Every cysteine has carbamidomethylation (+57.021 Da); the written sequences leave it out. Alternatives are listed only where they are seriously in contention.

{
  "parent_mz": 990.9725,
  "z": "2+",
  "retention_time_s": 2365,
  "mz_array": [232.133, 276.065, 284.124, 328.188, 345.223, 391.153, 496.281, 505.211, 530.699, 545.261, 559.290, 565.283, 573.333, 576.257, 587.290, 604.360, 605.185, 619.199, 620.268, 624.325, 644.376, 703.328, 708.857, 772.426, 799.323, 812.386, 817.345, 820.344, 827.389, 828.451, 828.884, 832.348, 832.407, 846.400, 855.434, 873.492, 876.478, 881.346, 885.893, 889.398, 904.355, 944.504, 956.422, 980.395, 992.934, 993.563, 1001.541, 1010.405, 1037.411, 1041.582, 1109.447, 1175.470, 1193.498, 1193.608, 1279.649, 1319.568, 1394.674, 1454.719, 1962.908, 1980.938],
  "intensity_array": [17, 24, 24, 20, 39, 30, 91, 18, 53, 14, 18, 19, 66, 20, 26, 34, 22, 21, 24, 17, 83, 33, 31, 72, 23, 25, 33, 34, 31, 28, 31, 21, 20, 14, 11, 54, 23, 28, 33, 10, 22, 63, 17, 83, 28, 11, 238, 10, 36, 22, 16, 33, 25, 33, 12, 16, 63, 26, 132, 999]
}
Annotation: 345.223 [y3 +LGR]; 573.333 [y5 +DI]; 644.376 [y6 +A]; 772.426 [y7 +Q]; 873.492 [y8 +T]; 944.504 [y9 +A]; 1001.541 [y10 +G]; 1279.649 [y12 +DY]; 1394.674 [y13 +D]; 827.389 [y15^2+ +CV]; 328.188 [b3 +VLD]; 587.290 [b5 +CV]; 817.345 [b7 +DD]; 980.395 [b8 +Y]; 1037.411 [b9 +G]; 799.323 [b7-18]; 1319.568 [b12-18]; 559.290 [a5]; 1980.938 [p]
Shortlist:
- VLDCVDDYGATQADILGR (0.99)
Modifications: only the fixed ones | Calculated mass: 1979.9259 Da | Mass error: +2.3 ppm | Share of listed intensity explained: 63% | Bonds covered: 11 of 17 | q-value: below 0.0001 | Protein: Glycerol kinase (glpK, A0A0H3C917) | Position in protein: 216-233 | Protein's organism: Caulobacter vibrioides

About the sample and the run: The sample was obtained from Caulobacter vibrioides NA1000. Conditions of this sample: strain: NA1000; medium: PYE. Protease used: trypsin. Mass spectrometer: timsTOF Pro.